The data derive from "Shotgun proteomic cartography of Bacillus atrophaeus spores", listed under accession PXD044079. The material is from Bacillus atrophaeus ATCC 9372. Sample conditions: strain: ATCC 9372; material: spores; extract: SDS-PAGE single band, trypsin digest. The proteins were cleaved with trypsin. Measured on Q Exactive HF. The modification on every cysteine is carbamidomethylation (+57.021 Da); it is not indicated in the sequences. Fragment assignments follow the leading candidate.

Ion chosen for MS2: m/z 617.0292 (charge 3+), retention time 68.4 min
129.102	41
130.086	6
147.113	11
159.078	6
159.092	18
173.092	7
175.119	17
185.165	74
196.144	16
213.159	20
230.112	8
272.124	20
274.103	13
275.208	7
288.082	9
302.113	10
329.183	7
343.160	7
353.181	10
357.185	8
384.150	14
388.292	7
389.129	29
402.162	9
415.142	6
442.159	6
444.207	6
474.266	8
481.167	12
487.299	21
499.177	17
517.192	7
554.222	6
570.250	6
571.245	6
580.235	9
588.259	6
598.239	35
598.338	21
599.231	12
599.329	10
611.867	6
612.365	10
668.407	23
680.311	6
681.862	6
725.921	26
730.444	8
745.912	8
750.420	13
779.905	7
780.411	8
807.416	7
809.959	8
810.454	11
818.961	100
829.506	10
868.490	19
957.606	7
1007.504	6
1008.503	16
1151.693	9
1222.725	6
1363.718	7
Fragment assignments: y1+ +K (147.113) | y2+ +K (275.208) | y3+ +L (388.292) | y6+ +VNE (730.444) | y7+ +V (829.506) | y8+ +K (957.606) | y10+ +GH (1151.693) | y11+ +A (1222.725) | y11++ (611.867) | y12++ +I (668.407) | y13++ +D (725.921) | y14++ +W (818.961) | y15++ +V (868.490) | b2+ +IV (213.159) | y1-H2O+ (129.102) | y1-NH3+ (130.086) | y14-H2O++ (809.959) | y14-NH3++ (810.454) | a2+ (185.165) | internal WD (302.113) | internal VNE (343.160) | imm. W (159.092) | y11++ isotope (612.365)
Ranking: {"IVWDIAGHKVVNELKK": "high"}
PTMs: none | Formula: C86H141N23O22 | Precursor error: +2.0 ppm | Explained intensity: 50% | Bond coverage: 12 of 15 | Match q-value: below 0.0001 | Taxon: Bacillus atrophaeus | Neutral mass: 1848.066 Da